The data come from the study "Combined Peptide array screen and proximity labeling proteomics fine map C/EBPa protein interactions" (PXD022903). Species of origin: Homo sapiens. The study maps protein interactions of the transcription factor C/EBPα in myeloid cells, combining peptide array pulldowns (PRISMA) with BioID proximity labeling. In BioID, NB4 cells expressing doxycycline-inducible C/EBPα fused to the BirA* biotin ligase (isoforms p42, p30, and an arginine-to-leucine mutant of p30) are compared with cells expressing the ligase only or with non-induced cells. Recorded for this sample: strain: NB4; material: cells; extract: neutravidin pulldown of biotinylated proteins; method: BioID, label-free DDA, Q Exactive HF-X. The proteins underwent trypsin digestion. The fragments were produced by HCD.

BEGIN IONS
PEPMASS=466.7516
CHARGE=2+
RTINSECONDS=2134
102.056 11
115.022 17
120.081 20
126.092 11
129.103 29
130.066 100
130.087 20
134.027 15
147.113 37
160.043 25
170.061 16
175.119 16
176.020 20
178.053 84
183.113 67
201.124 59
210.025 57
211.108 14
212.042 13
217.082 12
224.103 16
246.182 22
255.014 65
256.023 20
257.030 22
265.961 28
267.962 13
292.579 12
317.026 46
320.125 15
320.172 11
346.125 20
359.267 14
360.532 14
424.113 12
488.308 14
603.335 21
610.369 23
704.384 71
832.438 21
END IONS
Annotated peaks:
147.113,y1 +K
246.182,y2 +V
359.267,y3 +I
488.308,y4 +E
603.335,y5 +D
704.384,y6 +T
129.103,y1-H2O
130.087,y1-NH3
211.108,b2-H2O
102.056,a1
201.124,a2
346.125,internal TDE
Putative IDs:
  EVTDEIVK | 99%
Modified residues: none
Theoretical neutral mass: 931.4862 Da
Precursor mass error: +2.6 ppm
Share of listed intensity explained: 30%
Backbone bonds with an ion: 6 of 7
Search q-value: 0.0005
Protein's organism: Homo sapiens
Neutral mass: 931.489 Da